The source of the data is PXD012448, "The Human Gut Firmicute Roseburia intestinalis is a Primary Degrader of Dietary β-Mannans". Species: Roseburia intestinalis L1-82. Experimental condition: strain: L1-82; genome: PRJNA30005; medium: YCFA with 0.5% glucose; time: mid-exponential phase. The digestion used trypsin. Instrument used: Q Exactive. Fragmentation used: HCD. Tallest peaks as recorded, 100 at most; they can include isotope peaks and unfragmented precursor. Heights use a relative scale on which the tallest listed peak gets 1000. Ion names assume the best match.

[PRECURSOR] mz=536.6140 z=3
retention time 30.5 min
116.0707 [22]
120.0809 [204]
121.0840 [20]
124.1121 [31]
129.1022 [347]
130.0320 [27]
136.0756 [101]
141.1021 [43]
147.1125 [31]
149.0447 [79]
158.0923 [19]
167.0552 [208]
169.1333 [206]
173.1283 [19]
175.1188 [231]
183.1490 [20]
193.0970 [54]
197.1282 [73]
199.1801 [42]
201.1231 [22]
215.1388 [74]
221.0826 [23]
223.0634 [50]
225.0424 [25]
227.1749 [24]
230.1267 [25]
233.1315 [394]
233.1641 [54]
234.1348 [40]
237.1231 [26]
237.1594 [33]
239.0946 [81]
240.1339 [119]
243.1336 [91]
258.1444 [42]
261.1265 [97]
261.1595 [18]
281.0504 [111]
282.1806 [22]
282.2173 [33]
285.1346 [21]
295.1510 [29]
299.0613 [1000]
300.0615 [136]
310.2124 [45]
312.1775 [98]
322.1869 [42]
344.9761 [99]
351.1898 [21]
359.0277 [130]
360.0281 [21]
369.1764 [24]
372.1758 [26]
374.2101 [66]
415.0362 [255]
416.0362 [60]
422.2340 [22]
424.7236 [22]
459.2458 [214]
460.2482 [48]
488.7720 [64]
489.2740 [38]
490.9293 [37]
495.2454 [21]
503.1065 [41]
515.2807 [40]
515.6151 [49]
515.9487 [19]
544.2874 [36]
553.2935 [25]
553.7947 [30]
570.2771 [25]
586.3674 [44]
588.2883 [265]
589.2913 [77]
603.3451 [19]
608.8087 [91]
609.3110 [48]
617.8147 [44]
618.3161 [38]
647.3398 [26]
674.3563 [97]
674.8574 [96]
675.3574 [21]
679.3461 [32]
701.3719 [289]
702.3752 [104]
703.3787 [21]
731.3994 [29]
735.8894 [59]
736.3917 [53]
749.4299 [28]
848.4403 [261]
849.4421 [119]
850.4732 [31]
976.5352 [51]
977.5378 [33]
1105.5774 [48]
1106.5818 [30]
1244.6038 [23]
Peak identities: 120.0809 imm F, 121.0840 imm F+i, 158.0923 y1-NH3, 175.1188 y1, 197.1282 b2-CH4SO, 230.1267 y3^2, 233.1315 a2, 234.1348 a2+i, 261.1265 b2, 295.1510 y2-NH3, 310.2124 b3-CH4SO, 312.1775 y2, 351.1898 y5^2, 372.1758 int(LEE), 374.2101 b3, 424.7236 y6^2, 459.2458 y3, 460.2482 y3+i, 488.7720 y7^2, 489.2740 y7^2+i, 515.2807 p-CH4SO^3, 515.6151 p-CH4SO^3+i, 515.9487 p-CH4SO^3+2i, 544.2874 y8-H2O^2, 553.2935 y8^2, 553.7947 y8^2+i, 570.2771 y4-H2O, 588.2883 y4, 589.2913 y4+i, 608.8087 y9-H2O^2, 609.3110 y9-H2O^2+i, 617.8147 y9^2, 618.3161 y9^2+i, 674.3563 y10^2, 674.8574 y10^2+i, 675.3574 y10^2+2i, 701.3719 y5, 702.3752 y5+i, 703.3787 y5+2i, 848.4403 y6, 849.4421 y6+i, 976.5352 y7, 977.5378 y7+i, 1105.5774 y8, 1106.5818 y8+i
Candidates:
- M[Oxidation]LLEEKFLEFHR (prob. 99%)
Mods: oxidation on M1
Bond coverage: 10 of 11
Protein's organism: Roseburia intestinalis
Measured neutral mass: 1606.820 Da
Stretches of unproven order: M1-L2